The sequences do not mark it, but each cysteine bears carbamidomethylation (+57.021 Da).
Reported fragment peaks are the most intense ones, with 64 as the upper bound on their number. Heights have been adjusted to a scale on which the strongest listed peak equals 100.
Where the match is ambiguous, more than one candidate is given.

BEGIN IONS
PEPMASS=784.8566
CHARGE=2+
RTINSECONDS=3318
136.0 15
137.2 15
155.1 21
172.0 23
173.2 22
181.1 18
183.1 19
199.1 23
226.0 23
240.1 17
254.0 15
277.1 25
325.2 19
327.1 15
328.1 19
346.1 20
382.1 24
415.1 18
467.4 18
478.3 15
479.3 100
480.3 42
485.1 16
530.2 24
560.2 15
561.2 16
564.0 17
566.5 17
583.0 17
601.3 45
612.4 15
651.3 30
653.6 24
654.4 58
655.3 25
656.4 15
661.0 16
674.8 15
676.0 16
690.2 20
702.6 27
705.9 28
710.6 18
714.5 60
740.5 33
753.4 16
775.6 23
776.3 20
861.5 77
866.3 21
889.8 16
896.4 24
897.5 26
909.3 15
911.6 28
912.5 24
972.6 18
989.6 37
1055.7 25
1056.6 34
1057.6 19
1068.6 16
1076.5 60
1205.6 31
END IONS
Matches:
1. ESFESQFLADTER[Label:13C(6)15N(4)] - 99%
Modified residues: a heavy SILAC label on R13 | Error: -2.8 ppm | Intensity explained: 24% | Species: Homo sapiens | Order not fixed by the main ion series: E1-F3, T11-R13
Fragment ions: 415.1 (y3), 530.2 (y4), 601.3 (y5), 714.5 (y6), 861.5 (y7), 989.6 (y8), 1076.5 (y9), 1205.6 (y10), 199.1 (b2-H2O), 346.1 (b3-H2O)

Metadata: Sample species: Homo sapiens. The protein sample was treated with trypsin for digestion. The fragmentation method was HCD, and the measurements were made on Orbitrap Ascend. Low-resolution MS/MS; allow 0.5 m/z on fragment masses.